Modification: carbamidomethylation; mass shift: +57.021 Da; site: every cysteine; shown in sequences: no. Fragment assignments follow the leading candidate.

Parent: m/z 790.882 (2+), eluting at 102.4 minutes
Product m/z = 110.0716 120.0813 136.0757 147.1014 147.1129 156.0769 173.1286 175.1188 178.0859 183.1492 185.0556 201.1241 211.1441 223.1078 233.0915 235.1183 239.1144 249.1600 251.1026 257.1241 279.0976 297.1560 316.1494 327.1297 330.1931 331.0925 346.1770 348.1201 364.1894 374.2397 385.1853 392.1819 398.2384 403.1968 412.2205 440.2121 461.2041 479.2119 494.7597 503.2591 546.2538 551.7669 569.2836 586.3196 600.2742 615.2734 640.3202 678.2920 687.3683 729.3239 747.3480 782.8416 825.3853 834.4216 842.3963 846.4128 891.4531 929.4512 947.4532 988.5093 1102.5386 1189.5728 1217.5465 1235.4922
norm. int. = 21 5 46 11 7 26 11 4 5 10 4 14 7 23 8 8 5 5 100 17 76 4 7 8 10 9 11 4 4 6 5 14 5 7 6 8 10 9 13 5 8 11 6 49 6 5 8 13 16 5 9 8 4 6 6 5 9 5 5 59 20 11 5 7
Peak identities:
y1	147.1129
y3	374.2397
y5	586.3196
y6	687.3683
y8	891.4531
y9	988.5093
y9(2+)	494.7597
y11	1189.5728
b2	279.0976
b3	392.1819
b4	479.2119
b4-H2O	461.2041
b7-H2O	729.3239
a2	251.1026
a3	364.1894
internal-IS-CO	173.1286
internal-IS	201.1241
internal-PDN	327.1297
internal-FTP	346.1770
internal-PGFT	403.1968
internal-ISNP	412.2205
internal-PDNI	440.2121
internal-PGFTPD	615.2734
imm(F)	120.0813
imm(Y)	136.0757
Interpretation: DYISNPGFTPDNIK (firm)
Mods: none
Chemical formula: C71H105N17O24
Matched intensity: 60%
Cleavages seen: 9 of 13

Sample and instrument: The biological source of the sample is Chlamydomonas reinhardtii. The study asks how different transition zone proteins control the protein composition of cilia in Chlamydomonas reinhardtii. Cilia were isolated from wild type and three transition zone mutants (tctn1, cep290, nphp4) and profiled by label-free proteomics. Conditions of this sample: strain: 21gr (CC-1690, mt+); genotype: wild type; material: cilia. Digestion of the proteins employed trypsin. The spectra come from Q Exactive HF, and fragmentation was by HCD.